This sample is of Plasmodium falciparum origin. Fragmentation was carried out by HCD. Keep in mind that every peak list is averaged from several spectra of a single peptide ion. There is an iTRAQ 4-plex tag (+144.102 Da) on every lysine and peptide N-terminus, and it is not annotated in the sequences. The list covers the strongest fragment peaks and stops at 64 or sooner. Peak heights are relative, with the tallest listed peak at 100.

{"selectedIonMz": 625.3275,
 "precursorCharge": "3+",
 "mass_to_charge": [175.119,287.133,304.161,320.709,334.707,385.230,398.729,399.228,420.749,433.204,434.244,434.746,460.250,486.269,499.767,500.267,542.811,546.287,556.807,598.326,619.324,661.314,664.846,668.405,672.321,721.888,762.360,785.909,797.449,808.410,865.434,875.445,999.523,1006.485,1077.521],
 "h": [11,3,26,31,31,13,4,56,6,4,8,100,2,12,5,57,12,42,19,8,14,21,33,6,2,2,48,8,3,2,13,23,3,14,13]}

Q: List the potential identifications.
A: NKHEAMITDLEER
Probability correct: 99%
Also possible: none found

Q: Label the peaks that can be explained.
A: y_1 (175.119), y_2 (304.161), y_3 (433.204), y_4 (546.287), y_5 (661.314), y_6 (762.360), y_7 (875.445), y_8 (1006.485), y_9 (1077.521), y_11(2+) (672.321), y_12(2+) (808.410), b_3 (668.405), b_3(2+) (334.707), b_4 (797.449), b_4(2+) (399.228), b_5(2+) (434.746), b_6 (999.523), b_6(2+) (500.267), b_7(2+) (556.807), b_9(2+) (664.846), b_11(2+) (785.909), y_2-17 (287.133), b_8-18(2+) (598.326), precursor-18(3+) (619.324)

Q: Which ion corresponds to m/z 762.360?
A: The ion y_6 accounts for m/z 762.360: the last 6 residues (TDLEER), charge 1+.